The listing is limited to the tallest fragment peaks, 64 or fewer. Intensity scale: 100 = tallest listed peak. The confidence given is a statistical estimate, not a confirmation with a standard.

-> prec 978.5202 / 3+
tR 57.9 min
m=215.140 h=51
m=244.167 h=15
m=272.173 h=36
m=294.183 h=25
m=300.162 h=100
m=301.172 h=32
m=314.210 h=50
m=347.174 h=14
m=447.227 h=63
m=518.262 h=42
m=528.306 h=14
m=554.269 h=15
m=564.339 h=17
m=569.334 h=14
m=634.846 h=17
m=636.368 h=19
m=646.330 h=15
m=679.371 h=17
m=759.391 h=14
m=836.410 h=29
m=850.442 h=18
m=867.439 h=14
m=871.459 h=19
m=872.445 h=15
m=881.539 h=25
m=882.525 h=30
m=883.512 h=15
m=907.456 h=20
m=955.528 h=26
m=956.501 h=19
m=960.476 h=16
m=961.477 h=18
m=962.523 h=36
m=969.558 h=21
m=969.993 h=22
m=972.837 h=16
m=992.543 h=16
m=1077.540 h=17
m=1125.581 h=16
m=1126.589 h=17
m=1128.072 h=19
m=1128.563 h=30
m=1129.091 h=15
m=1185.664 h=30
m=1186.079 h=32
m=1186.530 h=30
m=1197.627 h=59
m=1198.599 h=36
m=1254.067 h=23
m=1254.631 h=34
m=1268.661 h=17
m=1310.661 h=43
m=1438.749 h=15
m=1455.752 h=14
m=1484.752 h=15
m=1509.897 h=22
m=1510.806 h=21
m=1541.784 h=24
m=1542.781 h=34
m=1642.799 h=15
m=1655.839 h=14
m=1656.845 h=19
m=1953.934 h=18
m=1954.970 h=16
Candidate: TIVLHDTSLPDVSATDFEK[+14.0157]VDLTQFK
Conf.: 0.25
Other candidates: TIVLHDTSLPDVSATDFE[+14.0157]KVDLTQFK - 0.10; TIVLHDTSLPDVSATDFEKVD[+14.0157]LTQFK - 0.05
Same sequence; the site is what is uncertain.
Observed mass: 2932.539 Da
Annotation, assuming the first:
mz,ion
294.183,y2
636.368,y5
634.846,y10²⁺
1484.752,y12
1642.799,y14
871.459,y15²⁺
1077.540,y19²⁺
1128.072,y20²⁺
1310.661,y23²⁺
215.140,b2
314.210,b3
679.371,b6
962.523,b9-H2O
1197.627,b22-NH3²⁺
972.837,p-NH3³⁺

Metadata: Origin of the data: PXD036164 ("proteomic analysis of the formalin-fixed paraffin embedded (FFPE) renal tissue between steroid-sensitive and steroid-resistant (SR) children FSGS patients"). This sample is of Homo sapiens origin. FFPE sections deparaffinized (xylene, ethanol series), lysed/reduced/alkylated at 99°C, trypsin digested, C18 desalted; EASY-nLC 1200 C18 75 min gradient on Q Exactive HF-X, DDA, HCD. Sample details: material: kidney biopsy, formalin-fixed paraffin-embedded; clinical group: focal segmental glomerulosclerosis (children). The enzyme used for digestion was trypsin. Fragmentation type: HCD.